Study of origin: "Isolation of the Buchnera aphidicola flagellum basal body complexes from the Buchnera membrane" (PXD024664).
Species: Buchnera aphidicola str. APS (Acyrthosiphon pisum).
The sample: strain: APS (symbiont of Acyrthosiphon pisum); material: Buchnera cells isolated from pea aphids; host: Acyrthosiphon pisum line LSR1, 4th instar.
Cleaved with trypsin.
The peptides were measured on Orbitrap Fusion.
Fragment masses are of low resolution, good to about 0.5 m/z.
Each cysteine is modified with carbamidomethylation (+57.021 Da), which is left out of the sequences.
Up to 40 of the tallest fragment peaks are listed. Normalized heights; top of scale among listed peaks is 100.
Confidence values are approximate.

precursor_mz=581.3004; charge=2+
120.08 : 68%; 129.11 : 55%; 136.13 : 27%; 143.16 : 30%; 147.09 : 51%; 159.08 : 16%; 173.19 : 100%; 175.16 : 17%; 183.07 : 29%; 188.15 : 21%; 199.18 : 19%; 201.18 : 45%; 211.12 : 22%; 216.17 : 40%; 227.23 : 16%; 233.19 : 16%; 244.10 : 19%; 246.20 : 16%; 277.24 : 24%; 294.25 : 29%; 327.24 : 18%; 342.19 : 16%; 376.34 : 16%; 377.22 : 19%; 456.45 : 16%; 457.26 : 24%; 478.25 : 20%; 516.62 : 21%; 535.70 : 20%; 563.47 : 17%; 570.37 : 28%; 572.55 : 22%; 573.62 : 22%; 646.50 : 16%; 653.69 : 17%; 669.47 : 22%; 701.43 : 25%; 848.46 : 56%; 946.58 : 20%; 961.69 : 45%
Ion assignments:
120.08: immonium F
129.11: y1-H2O
136.13: immonium Y
147.09: y1
188.15: a2
199.18: b2-NH3
216.17: b2
277.24: y2-NH3
294.25: y2
457.26: y3
570.37: y4
572.55: prec-H2O 2+
669.47: y5
946.58: y7
Assignment: NTNYVIYFK [very high, 99%]
Elemental formula: C56H80N12O15 | Theoretical neutral mass: 1160.5866 Da | Intensity explained: 40% | Backbone bonds with an ion: 6 of 8 | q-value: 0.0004